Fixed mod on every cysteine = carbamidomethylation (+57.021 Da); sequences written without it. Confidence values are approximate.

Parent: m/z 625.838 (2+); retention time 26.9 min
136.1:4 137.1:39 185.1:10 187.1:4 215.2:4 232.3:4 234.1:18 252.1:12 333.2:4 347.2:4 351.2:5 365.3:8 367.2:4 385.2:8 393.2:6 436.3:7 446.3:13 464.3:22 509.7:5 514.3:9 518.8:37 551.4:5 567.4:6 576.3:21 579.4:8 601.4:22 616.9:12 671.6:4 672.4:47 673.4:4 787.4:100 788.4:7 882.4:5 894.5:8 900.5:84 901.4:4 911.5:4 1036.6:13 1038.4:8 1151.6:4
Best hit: VDK(+8.01)LDASESLR(+10.01) [near certain, 99%]
PTMs: a heavy SILAC label on K3 and a heavy SILAC label on R11; Bond coverage: 9 of 10; Protein: Clathrin heavy chain 1 (CLTC, Q00610); Measured neutral mass: 1249.661 Da; Order not fixed by the main ion series: S9-L10
Ion assignments: y1 (185.1), a2 (187.1), b2 (215.2), b3-H2O (333.2), b3 (351.2), y3-H2O (367.2), y3 (385.2), a4 (436.3), b4-H2O (446.3), b4 (464.3), y4 (514.3), y9(2+) (518.8), a5 (551.4), y10-H2O(2+) (567.4), y10(2+) (576.3), b5 (579.4), y5 (601.4), parent-H2O(2+) (616.9), y6 (672.4), y6 iso1 (673.4), y7 (787.4), y7 iso1 (788.4), y8-H2O (882.4), y8 (900.5), y8 iso1 (901.4), y9 (1036.6), y10 (1151.6)

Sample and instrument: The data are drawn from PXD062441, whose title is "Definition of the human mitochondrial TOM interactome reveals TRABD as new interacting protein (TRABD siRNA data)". The sample comes from Homo sapiens. Sample details: strain: HEK293 Flp-In T-REx; material: whole cell lysate; medium: SILAC DMEM high glucose with 10% dialyzed FBS; time: 72 h after siRNA transfection; silac mix: TRABD siRNA versus non-targeting siRNA. Digestion enzyme: trypsin. Recorded with HCD fragmentation (instrument: Orbitrap Ascend). The fragment scans are low resolution (about ±0.5 m/z).